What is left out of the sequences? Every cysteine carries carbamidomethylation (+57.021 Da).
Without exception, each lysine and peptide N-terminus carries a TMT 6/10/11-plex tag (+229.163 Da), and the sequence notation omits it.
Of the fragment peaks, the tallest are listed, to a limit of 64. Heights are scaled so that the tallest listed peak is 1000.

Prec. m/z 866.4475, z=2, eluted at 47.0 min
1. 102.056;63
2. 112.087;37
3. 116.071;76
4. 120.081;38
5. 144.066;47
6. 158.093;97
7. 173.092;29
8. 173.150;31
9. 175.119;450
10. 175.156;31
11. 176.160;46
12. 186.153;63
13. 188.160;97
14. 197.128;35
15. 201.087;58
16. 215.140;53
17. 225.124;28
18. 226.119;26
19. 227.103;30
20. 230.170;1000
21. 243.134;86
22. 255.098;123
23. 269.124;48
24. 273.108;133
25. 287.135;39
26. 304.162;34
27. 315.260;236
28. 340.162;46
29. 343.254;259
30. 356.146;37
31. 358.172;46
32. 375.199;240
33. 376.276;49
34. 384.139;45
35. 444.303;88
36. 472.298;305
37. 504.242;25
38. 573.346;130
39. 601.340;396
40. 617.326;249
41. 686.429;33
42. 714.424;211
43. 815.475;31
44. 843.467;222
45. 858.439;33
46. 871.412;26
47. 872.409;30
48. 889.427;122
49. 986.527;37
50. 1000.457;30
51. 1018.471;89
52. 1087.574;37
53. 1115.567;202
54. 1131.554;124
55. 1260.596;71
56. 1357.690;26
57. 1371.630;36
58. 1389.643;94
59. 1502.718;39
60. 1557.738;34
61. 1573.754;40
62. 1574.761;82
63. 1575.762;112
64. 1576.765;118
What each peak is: 175.119 [y1] | 304.162 [y2] | 375.199 [y3] | 504.242 [y4] | 617.326 [y5] | 889.427 [y7] | 1018.471 [y8] | 1131.554 [y9] | 1260.596 [y10] | 1389.643 [y11] | 343.254 [b1] | 472.298 [b2] | 601.340 [b3] | 714.424 [b4] | 843.467 [b5] | 986.527 [b6] | 1115.567 [b7] | 1357.690 [b9] | 158.093 [y1-NH3] | 287.135 [y2-NH3] | 358.172 [y3-NH3] | 871.412 [y7-H2O] | 1000.457 [y8-H2O] | 1371.630 [y11-H2O] | 315.260 [a1] | 444.303 [a2] | 573.346 [a3] | 686.429 [a4] | 815.475 [a5] | 1087.574 [a7] | 173.092 [EA-CO internal] | 201.087 [EA internal] | 215.140 [EL-CO internal] | 225.124 [EL-H2O internal] | 243.134 [EL internal] | 255.098 [EE(me)-H2O internal] | 273.108 [EE(me) internal] | 102.056 [imm. E] | 112.087 [imm. R-NH3] | 230.170 [whole tag]
Candidate sequences:
1. IEELEE(me)EIEAER 45%
2. IEELEE(me)ELEAER 45%
Observed mass: 1730.880 Da

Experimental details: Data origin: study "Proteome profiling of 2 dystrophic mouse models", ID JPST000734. The sample was obtained from Mus musculus. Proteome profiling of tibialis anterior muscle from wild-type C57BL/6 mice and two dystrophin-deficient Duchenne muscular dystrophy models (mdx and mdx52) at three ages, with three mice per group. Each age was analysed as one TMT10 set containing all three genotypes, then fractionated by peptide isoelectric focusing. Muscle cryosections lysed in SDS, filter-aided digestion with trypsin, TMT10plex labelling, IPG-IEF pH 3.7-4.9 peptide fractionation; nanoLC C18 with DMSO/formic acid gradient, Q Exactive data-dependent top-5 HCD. Sample conditions: strain: C57BL/6 background; material: tibialis anterior muscle; health: mixed: healthy and Duchenne muscular dystrophy models; time: 80 weeks of age; multiplexed genotypes: wild type, mdx, mdx52 (3 mice each); fraction: IEF fraction 10. Digested with trypsin. Instrument: Q Exactive; fragmentation: HCD.